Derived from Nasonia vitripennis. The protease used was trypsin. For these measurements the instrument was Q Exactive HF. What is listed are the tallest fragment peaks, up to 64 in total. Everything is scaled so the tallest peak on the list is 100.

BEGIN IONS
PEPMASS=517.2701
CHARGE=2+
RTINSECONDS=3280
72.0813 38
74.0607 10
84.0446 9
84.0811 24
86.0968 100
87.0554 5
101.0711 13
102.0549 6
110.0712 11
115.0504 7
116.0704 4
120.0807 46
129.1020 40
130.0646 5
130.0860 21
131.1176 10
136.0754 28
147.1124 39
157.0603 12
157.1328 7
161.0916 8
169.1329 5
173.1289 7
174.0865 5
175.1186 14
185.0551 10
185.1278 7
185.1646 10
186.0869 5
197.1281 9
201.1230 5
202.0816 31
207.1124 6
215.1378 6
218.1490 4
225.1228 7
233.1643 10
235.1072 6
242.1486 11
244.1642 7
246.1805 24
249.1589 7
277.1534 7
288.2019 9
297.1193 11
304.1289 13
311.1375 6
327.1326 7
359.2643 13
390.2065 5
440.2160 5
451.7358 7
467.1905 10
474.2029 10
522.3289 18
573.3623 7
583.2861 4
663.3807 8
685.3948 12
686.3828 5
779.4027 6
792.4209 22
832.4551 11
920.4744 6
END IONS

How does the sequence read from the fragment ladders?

The precursor ion (m/z 517.2701, charge 2+) has a neutral mass of 1032.526 Da.

Series: y; read from: C-terminus; start: water plus a proton (19.018):
y1 147.1124: +128.0946 = K
y2 246.1805: +99.0681 = V
y3 359.2643: +113.0838 = L/I
y4 522.3289: +163.0646 = Y
y5 685.3948: +163.0659 = Y
y6 832.4551: +147.0603 = F
Delta (MH+ - last y): 201.08 = possibly N + S (order not shown)

Partial sequence: <201.08>FYYLVK. Mass does not tell L from I, so L stands for either.

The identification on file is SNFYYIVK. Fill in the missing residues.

201.08 = SN (calculated 201.075)
Total: 1032.528 Da calculated, 1032.526 Da from the precursor.

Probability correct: 0.99
Assignments: V immonium (72.0813), K-NH3 immonium (84.0811), L/I immonium (86.0968), N immonium (87.0554), F immonium (120.0807), y1-H2O (129.1020), y1-NH3 (130.0860), Y immonium (136.0754), y1 (147.1124), a2 (174.0865), b2-NH3 (185.0551), b2 (202.0816), y2 (246.1805), int YI-CO (249.1589), int YI (277.1534), int FY (311.1375), int YY (327.1326), y3 (359.2643), int YYI (440.2160), int FYY (474.2029), y4 (522.3289), y5 (685.3948), y6 (832.4551)